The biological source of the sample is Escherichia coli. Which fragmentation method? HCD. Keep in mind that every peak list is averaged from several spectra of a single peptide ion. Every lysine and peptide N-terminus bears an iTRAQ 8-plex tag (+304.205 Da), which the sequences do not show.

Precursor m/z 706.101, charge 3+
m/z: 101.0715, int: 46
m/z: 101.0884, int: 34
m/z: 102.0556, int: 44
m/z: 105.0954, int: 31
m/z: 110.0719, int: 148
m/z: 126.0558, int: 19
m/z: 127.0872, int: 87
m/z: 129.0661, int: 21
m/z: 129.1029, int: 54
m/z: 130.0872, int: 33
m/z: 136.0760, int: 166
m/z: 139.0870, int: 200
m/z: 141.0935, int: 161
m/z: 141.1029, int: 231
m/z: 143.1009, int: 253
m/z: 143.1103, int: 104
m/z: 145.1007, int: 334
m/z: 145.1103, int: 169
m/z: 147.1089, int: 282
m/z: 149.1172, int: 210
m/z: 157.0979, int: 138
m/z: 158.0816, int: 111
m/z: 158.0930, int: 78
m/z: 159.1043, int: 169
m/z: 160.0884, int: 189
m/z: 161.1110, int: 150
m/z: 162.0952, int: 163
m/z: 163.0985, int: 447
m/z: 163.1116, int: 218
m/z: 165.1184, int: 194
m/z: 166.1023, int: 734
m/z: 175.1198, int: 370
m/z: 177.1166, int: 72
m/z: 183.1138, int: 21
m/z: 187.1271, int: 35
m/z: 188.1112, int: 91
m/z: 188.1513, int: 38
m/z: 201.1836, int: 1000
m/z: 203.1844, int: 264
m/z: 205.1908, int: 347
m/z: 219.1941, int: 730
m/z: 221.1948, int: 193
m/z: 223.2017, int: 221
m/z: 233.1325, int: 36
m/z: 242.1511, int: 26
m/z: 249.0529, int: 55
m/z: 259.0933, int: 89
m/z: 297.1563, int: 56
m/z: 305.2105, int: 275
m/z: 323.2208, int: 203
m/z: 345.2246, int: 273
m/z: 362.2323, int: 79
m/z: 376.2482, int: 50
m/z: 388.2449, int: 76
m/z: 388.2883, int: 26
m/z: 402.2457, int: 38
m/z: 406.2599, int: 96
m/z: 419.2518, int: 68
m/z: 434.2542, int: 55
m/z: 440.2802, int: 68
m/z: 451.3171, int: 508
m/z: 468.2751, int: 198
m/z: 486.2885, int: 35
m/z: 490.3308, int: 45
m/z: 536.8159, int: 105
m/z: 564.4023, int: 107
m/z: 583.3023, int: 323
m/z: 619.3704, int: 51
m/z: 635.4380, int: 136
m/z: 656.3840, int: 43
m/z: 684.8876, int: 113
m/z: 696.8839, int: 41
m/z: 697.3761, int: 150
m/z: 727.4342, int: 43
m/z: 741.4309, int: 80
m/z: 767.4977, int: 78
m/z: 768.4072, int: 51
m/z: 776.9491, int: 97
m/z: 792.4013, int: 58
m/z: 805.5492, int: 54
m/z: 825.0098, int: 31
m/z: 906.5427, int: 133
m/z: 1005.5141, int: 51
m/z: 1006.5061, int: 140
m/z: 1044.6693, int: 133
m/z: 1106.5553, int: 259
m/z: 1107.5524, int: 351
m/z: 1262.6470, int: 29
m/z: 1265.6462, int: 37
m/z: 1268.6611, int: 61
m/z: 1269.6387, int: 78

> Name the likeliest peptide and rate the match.
YN(deam)GKPAAGIAIK, 0.99

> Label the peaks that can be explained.
451.32 y1
564.40 y2
635.44 y3
805.55 y5
1044.67 y8
767.50 y10(2+)
825.01 y11(2+)
468.28 b1
583.30 b2
536.82 b4(2+)
656.38 b7(2+)
684.89 b8(2+)
741.43 b9(2+)
776.95 b10(2+)
440.28 a1
136.08 Imm-Y
305.21 whole tag

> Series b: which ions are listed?
b1, b2, b4, b7, b8, b9 and b10.

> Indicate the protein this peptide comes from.
Multidrug resistance protein MdtF (mdtF, P37637), residues 281 to 292.

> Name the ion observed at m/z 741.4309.
Ion b9(2+) is the peak at m/z 741.4309: the first 9 residues (YNGKPAAGI), charge 2+.